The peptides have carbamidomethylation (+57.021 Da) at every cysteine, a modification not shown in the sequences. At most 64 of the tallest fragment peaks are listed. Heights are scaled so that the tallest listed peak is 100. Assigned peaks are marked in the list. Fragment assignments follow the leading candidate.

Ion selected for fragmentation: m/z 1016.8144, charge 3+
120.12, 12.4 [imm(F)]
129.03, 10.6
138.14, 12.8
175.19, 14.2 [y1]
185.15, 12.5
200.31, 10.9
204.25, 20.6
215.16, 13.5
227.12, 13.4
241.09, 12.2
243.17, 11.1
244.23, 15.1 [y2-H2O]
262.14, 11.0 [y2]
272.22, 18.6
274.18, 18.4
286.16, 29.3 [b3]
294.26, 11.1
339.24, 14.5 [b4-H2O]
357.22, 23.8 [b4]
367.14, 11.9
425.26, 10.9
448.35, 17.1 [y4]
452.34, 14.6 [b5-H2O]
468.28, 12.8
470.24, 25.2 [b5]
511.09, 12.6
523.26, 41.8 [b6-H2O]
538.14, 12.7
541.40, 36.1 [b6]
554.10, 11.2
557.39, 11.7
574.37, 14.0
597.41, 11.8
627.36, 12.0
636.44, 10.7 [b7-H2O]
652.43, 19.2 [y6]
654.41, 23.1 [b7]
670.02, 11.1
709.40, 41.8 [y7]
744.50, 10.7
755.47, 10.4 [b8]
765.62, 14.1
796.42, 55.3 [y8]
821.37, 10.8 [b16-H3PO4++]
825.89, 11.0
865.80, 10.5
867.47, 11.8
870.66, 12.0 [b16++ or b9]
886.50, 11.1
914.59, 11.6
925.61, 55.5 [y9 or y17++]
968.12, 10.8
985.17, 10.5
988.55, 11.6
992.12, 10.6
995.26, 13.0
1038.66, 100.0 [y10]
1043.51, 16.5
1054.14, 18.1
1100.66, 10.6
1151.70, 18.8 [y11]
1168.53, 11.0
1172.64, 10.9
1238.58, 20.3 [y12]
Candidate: TALALAITDSELS(ph)DEEASILESGGFSVSR
Estimated confidence: 0.50
Close rivals: TALALAITDS(ph)ELSDEEASILESGGFSVSR 0.45
Same sequence; the site is what is uncertain.
Protein: Reticulophagy regulator 2 (RETREG2, Q8NC44)
Location: 299-327
Taxon: Homo sapiens

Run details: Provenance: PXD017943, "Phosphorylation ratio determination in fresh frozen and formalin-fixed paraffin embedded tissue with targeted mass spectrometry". This sample is of Homo sapiens origin. The sample: material: formalin-fixed paraffin-embedded brain tissue; clinical group: glioblastoma multiforme. Acquired on Orbitrap Fusion Lumos. Fragment tolerance: 0.5 m/z.